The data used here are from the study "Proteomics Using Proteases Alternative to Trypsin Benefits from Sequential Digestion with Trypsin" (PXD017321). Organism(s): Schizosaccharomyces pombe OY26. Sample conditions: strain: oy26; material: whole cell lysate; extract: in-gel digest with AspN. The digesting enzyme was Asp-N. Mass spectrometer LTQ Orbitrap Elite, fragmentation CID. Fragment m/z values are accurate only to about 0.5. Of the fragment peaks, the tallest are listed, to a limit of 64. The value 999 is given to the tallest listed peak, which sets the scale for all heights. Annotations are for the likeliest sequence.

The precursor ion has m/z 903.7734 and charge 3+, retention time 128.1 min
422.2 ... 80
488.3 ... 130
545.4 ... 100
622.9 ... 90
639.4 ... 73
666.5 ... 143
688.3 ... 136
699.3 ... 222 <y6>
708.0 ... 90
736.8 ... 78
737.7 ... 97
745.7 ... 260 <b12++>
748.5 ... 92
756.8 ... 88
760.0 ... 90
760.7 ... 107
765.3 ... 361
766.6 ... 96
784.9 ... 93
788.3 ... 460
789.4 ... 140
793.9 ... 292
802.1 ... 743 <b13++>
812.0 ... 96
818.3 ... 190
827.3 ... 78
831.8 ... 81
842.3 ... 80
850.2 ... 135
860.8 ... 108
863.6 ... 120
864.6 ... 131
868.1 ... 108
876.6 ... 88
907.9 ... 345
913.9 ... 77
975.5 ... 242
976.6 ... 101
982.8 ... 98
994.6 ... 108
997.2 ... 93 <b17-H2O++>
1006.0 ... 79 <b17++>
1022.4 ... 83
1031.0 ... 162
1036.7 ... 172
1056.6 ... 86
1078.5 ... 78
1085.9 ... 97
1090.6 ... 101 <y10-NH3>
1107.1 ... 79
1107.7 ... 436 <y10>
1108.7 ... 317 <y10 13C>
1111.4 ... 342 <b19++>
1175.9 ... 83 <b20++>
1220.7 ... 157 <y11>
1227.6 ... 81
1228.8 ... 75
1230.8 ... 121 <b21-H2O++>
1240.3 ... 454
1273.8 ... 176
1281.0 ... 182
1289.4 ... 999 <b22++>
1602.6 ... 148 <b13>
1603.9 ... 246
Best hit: DIFFNNC(cam)FKN(deam)GMLPIPTPIEQVN
Estimated confidence: uncertain, 55%
Other candidates: DIFFN(deam)NC(cam)FKNGMLPIPTPIEQVN, outside chance, 15%; DIFFNN(deam)C(cam)FKNGMLPIPTPIEQVN, outside chance, 10%; anything else, outside chance, 20%